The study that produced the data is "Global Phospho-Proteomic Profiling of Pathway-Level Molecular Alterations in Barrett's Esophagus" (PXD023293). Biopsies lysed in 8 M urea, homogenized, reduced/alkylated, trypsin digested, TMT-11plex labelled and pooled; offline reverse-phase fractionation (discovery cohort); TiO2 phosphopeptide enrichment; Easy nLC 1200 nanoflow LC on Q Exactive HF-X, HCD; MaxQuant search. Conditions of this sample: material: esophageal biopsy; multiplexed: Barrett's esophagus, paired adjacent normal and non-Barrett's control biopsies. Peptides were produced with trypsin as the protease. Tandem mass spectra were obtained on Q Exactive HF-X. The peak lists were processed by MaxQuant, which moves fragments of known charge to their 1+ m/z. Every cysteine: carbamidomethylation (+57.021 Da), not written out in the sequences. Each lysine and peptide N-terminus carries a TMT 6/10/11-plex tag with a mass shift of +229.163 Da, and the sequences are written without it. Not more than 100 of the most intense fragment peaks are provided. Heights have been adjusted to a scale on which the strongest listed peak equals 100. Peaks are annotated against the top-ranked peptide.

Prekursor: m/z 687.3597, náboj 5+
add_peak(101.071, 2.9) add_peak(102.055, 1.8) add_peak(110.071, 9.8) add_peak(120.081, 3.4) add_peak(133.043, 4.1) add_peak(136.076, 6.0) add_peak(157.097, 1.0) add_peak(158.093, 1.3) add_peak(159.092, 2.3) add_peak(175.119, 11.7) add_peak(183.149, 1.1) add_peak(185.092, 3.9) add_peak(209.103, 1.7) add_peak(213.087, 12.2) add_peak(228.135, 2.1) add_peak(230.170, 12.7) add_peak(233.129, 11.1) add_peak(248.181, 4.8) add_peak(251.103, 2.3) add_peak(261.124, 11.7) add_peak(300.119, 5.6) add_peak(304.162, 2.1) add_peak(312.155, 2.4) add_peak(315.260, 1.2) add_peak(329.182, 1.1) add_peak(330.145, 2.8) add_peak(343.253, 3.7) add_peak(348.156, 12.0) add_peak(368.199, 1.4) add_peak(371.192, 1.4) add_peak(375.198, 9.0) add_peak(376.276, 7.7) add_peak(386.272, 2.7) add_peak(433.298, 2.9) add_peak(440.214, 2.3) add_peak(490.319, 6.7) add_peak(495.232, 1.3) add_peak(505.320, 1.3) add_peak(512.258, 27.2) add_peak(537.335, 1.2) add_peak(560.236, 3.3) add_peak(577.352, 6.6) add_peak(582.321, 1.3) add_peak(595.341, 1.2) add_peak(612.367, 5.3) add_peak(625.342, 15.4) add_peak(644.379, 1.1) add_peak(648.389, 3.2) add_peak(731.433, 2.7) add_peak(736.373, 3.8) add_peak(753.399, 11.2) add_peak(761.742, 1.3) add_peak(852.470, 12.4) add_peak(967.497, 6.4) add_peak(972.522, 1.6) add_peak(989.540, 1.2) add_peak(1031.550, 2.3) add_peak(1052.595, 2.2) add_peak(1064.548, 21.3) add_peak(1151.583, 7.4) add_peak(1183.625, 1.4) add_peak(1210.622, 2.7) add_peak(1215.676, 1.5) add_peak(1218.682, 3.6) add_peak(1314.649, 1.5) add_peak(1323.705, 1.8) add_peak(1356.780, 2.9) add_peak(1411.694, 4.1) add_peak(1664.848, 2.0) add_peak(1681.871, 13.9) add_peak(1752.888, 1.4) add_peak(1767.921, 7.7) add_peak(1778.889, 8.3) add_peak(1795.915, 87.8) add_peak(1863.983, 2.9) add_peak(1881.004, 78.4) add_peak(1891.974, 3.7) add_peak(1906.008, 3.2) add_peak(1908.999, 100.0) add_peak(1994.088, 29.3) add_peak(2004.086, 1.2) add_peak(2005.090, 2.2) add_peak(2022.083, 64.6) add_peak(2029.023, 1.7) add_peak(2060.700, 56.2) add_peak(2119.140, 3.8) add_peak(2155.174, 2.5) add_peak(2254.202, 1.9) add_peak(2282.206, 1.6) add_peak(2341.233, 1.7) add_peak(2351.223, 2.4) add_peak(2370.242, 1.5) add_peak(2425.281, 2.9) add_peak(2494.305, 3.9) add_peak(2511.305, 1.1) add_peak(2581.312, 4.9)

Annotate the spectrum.
y1 at 175.12; y2 at 304.16; y3 at 375.20; y4 at 512.26; y5 at 625.34; y6 at 753.40; y7 at 852.47; y8 at 967.50; y9 at 1064.55; y10 at 1151.58; y11 at 1314.65; y12 at 1411.69; b1 at 386.27; b3 at 612.37; b7 at 1052.60; b12 at 1681.87; b13 at 1795.92; b14 at 1909.00; b15 at 2022.08; b16 at 2119.14; b17 at 2282.21; b20 at 2581.31; y1-NH3 at 158.09; y4-NH3 at 495.23; y6-NH3 at 736.37; y6-H2O++ at 368.20; b3-NH3 at 595.34; b8-NH3++ at 582.32; b12-NH3 at 1664.85; b13-NH3 at 1778.89; b14-NH3 at 1891.97; b15-H2O at 2004.09; b18-H2O at 2351.22; a13 at 1767.92; a14 at 1881.00; a15 at 1994.09; a17 at 2254.20; internal SP-CO at 157.10; internal SP at 185.09; internal HA at 209.10; internal PD at 213.09; internal NL at 228.14; internal PY-CO at 233.13; internal YS at 251.10; internal PY at 261.12; internal SPD at 300.12; internal PDV at 312.16; internal PYS-H2O at 330.15; internal PYS at 348.16; internal PDVQ at 440.21; internal PYSPD at 560.24; immonium Q at 101.07; immonium E at 102.06; immonium H at 110.07; immonium Y at 136.08; intact tag at 230.17; b15-H2O isotope at 2005.09

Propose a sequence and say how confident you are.
  RPEIPTEQSREENLIPYSPDVQIHAER (99%)

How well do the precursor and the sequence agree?
Calculated m/z 687.3600 implies an error of -0.4 ppm.